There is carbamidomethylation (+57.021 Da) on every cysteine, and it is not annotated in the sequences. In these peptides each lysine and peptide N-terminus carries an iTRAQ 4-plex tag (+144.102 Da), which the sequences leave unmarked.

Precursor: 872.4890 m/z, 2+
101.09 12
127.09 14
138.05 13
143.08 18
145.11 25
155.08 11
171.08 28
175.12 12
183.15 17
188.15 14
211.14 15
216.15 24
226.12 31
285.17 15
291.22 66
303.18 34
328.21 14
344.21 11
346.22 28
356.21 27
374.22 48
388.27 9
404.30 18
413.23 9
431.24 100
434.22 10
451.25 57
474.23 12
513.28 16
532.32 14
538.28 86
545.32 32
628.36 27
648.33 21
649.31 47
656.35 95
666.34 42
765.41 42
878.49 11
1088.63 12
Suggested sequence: ASAGPQPLLVQSCK 0.99
Modifications: only the fixed ones; Calculated monoisotopic mass: 1742.9593 Da; Precursor mass error: +2.4 ppm; Explained intensity: 82%; Bond coverage: 11 of 13; Protein: Talin-1 (TLN1, Q9Y490); Observed mass: 1742.963 Da
Fragment annotation: 127.09 (int GP-28), 145.11 (whole tag), 155.08 (int GP), 183.15 (int PL-28), 188.15 (a1), 211.14 (int PL), 216.15 (b1), 226.12 (int PQ), 285.17 (b2-18), 291.22 (y1), 303.18 (b2), 346.22 (a3), 356.21 (b3-18), 374.22 (b3), 413.23 (b4-18), 431.24 (b4), 434.22 (y2-17), 451.25 (y2), 538.28 (y3), 628.36 (a6), 648.33 (y4-18), 649.31 (y4-17), 656.35 (b6), 666.34 (y4), 765.41 (y5), 878.49 (y6), 1088.63 (y8)

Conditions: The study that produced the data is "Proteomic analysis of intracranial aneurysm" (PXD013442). The sample analysed here came from Homo sapiens. Sample details: material: brain vessel tissue; groups in itraq mix: control and three intracranial aneurysm subgroups (pooled). Digestion: trypsin. Spectra were acquired by HCD fragmentation; the instrument was LTQ Orbitrap.